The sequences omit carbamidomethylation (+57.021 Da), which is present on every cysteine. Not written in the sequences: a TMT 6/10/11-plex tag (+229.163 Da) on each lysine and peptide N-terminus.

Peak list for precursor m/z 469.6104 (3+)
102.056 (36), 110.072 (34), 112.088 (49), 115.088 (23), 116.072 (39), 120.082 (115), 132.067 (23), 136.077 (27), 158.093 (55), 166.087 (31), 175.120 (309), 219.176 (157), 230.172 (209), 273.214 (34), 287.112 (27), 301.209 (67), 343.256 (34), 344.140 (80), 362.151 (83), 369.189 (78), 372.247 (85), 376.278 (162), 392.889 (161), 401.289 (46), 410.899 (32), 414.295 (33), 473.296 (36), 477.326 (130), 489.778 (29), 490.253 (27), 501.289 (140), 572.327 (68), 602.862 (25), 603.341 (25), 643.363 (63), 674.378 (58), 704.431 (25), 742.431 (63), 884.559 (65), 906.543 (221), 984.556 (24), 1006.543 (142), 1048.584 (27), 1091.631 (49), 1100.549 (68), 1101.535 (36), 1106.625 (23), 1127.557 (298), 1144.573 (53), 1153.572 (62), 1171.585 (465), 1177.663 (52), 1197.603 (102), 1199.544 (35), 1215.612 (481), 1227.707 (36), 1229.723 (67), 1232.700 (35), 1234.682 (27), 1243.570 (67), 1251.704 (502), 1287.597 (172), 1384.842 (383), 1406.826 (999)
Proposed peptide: AAEAAVIEILR + a sodium ion in place of a proton (+21.982 Da) (site open) [very likely]
Precursor neutral mass: 1405.809 Da
Peak assignments:
E immonium 102.056
R-NH3 immonium 112.088
y1-NH3 158.093
y1 175.120
whole tag 230.172
a1 273.214
b1 301.209
b2 372.247
y3 401.289
a3 473.296
b3 501.289
b4 572.327
b5 643.363
b6 742.431
y8 906.543
b8 1006.543
y10 1106.625
precursor 1406.826

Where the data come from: Species sampled: Cupriavidus necator H16. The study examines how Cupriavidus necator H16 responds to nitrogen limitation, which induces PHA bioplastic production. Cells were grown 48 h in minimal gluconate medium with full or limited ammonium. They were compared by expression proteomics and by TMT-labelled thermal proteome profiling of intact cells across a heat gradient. Experimental condition: strain: H16; material: cells. The protease here was trypsin. The data come from Q Exactive. The software merged each recognised isotope cluster into one peak at charge 1.